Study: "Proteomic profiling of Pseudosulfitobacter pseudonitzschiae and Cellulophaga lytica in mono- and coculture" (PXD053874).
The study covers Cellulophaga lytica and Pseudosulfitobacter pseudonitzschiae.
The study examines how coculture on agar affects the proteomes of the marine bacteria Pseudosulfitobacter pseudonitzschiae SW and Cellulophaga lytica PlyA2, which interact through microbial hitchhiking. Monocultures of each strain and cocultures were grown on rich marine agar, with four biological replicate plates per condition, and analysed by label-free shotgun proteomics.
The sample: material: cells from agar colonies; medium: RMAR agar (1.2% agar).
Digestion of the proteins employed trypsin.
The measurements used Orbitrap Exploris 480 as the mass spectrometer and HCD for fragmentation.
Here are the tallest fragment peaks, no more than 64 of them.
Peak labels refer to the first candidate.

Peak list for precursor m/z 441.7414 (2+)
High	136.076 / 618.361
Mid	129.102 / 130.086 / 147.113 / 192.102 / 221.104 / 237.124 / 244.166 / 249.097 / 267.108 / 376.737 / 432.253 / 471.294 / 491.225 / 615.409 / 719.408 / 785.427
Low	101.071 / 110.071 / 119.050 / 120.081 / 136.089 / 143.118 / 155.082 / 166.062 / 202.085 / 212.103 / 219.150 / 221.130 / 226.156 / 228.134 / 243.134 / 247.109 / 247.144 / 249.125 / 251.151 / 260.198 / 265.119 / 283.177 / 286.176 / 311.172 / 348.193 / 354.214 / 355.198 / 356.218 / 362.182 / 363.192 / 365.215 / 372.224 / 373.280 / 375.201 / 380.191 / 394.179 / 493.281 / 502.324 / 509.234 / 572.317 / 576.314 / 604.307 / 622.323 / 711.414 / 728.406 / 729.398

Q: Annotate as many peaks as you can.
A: 147.11 y1 +K; 244.17 y2 +P; 372.22 y3 +Q; 471.29 y4 +V; 618.36 y5 +F; 719.41 y6 +T; 265.12 b2 +YT; 129.10 y1-H2O; 130.09 y1-NH3; 226.16 y2-H2O; 354.21 y3-H2O; 355.20 y3-NH3; 247.11 b2-H2O; 394.18 b3-H2O; 237.12 a2; 219.15 int(FV-CO); 221.13 int(TF-CO); 228.13 int(VQ); 247.14 int(FV); 249.13 int(TF); 348.19 int(TFV); 375.20 int(FVQ); 101.07 immonium Q; 120.08 immonium F; 136.08 immonium Y

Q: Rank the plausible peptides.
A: YTFVQPK, probability 99%

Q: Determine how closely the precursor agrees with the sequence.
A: Error +4.0 ppm vs. calculated m/z 441.7396.

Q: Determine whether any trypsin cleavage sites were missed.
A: The peptide contains none.